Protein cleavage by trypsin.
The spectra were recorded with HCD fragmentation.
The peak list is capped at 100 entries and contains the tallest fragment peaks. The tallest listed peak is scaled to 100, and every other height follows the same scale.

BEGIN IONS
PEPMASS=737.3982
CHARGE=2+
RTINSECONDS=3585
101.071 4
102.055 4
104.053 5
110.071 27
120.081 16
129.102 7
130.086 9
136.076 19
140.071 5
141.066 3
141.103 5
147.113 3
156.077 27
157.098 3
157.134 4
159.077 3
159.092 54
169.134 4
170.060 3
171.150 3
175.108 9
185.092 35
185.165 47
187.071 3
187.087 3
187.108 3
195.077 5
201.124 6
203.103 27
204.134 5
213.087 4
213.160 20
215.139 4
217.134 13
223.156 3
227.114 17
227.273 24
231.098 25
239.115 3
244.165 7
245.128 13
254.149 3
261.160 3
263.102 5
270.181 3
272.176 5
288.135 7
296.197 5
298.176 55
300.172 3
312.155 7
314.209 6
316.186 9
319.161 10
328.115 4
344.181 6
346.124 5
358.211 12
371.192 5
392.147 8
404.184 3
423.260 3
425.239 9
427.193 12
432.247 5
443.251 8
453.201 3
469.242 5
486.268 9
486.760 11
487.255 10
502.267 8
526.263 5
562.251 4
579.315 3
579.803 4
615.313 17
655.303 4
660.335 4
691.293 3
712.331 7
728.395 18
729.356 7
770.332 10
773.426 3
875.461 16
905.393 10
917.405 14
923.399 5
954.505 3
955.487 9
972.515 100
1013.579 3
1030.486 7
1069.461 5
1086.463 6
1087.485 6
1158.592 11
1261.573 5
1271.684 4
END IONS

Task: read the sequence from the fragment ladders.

Taking the precursor at m/z 737.3982 with its charge of 2+, we get a neutral mass of 1472.782 Da.

y series, read from the C-terminus, beginning at water plus a proton (19.018):
y1 147.113: +128.095 = K
y2 244.165: +97.052 = P
y3 358.211: +114.046 = N
y4 486.268: +128.057 = Q
y5 615.313: +129.045 = E
y6 728.395: +113.082 = L/I
y7 875.461: +147.066 = F
y8 972.515: +97.054 = P
y9 1158.592: +186.077 = W
y10 1271.684: +113.092 = L/I
The whole peptide (MH+) lies 202.11 above the last y ion, matching a mass that would fit T + T

b series read N-terminus first; origin at a proton (1.007):
b2 203.103: +202.096 = possibly A + M, or C + V, or T + T
b3 316.186: +113.083 = L/I
b4 502.267: +186.081 = W

These steps get as far as {202.096}LWPFLEQNPK, leaving the gaps open. Leu and Ile weigh the same, so both are written L.

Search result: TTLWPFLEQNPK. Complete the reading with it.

202.096 Da is TT, whose residues add up to 202.095.
The peptide's calculated mass is 1472.766 Da.

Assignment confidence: 0.90
Assignments: {"972.515": "y8", "298.176": "b3-H2O", "159.092": "imm. W", "185.092": "b2-H2O", "203.103": "b2", "728.395": "y6", "615.313": "y5", "120.081": "imm. F", "875.461": "y7", "245.128": "int(PF)", "217.134": "int(PF-CO)", "358.211": "y3", "486.760": "y8^2", "1158.592": "y9", "487.255": "int(PFLE)", "486.268": "y4", "130.086": "y1-NH3", "316.186": "b3", "955.487": "y8-NH3", "175.108": "a2", "502.267": "b4", "129.102": "y1-H2O", "729.356": "int(PFLEQN)", "244.165": "y2", "469.242": "y4-NH3", "272.176": "int(LW-CO)", "371.192": "int(LEQ)", "1271.684": "y10", "101.071": "imm. Q", "215.139": "int(TL)", "579.803": "y9^2", "102.055": "imm. E", "261.160": "int(FL)", "147.113": "y1", "300.172": "int(LW)", "954.505": "y8-H2O"}